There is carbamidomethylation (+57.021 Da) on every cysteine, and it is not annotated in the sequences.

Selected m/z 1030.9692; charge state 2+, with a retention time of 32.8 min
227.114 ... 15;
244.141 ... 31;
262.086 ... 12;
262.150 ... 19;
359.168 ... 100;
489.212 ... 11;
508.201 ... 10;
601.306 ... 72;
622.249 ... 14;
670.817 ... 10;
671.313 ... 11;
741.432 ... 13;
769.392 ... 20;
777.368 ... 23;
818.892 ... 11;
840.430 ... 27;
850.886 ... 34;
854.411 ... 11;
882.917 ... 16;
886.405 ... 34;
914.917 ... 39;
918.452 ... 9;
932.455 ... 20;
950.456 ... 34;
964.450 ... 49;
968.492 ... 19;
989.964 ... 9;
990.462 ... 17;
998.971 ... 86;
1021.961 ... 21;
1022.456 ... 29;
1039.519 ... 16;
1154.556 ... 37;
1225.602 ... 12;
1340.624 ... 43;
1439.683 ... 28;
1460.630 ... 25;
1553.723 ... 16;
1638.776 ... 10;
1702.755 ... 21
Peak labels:
227.114	b2-17
244.141	b2
262.086	int(NM(+15.99))
359.168	b3
508.201	y5
601.306	b6
622.249	y6
670.817	b15(2+)
671.313	b15(2+) isotope
769.392	b8
777.368	b17(2+)
840.430	b9
850.886	b18(2+)
886.405	b19(2+)
914.917	b20(2+)
964.450	b21(2+)
968.492	b11
998.971	p-64(2+)
1021.961	p-18(2+)
1022.456	p-17(2+)
1039.519	b12
1154.556	b13
1225.602	b14
1340.624	b15
1439.683	b16
1460.630	y16
1553.723	b17
1638.776	y19-64
1702.755	y19
First choice: SRN(+0.98)GGKPAAGAADADVNM(+15.99)AGVD
Reliability: very high, 98%
Could also be: none in contention
Monoisotopic mass: 2059.9229 Da
Share of listed intensity explained: 84%
Cleavages seen: 16 of 21
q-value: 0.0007
Source protein: 50S ribosomal protein L24, chloroplastic (Esi_0091_0005, D7G8N0)
Protein positions: 150-171
Species: Ectocarpus siliculosus
Residues whose order the peaks leave open: S1-R2, G4-K6, P7-A8, G10-A11

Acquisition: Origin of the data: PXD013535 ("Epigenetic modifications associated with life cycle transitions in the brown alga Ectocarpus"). The material is from Ectocarpus siliculosus. Experimental condition: strain: Ec32; material: histones from isolated nuclei; extract: acid-extracted histones, SDS-PAGE gel band, protease digest. Peptides were generated by digestion with trypsin. Precursors were fragmented using HCD; instrument: Q Exactive HF-X.